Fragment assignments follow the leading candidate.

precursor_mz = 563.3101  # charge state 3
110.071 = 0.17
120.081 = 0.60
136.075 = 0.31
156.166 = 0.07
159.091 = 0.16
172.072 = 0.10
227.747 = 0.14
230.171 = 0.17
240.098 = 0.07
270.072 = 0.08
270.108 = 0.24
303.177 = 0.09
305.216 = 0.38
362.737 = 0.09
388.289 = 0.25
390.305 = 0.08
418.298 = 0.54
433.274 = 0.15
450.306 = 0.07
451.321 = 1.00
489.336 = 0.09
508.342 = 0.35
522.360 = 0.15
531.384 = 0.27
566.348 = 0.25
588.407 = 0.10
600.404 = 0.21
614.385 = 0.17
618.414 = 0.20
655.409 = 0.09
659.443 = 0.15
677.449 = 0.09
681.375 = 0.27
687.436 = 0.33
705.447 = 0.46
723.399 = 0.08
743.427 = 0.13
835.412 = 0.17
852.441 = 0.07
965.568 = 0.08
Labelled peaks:
172.072 int(GN)
305.216 whole tag
390.305 a1
418.298 b1
451.321 y1
531.384 b2
566.348 y2
600.404 b3-H2O
618.414 b3
677.449 a4
681.375 y3
687.436 b4-H2O
705.447 b4
835.412 y5-NH3
852.441 y5
Peptide call: (tmtpro)-ILSSMGNDDK(tmtpro)
Estimated confidence: secure, 99%
Calculated mass: 1686.9108 Da; Intensity explained: 52%; Cleavages seen: 8 of 9; From protein: Histone-lysine N-methyltransferase 2A (KMT2A, Q03164); Residues: 1104-1113; Stretches of unproven order: G6-N7

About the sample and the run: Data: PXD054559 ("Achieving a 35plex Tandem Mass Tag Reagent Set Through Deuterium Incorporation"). In terms of species, the sample is from Homo sapiens. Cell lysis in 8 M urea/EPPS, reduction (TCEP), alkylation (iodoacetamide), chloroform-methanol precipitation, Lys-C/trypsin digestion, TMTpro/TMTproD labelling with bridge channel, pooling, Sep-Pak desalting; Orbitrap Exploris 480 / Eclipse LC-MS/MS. Sample conditions: material: cells. For digestion, trypsin was used. How were the ions fragmented? By HCD.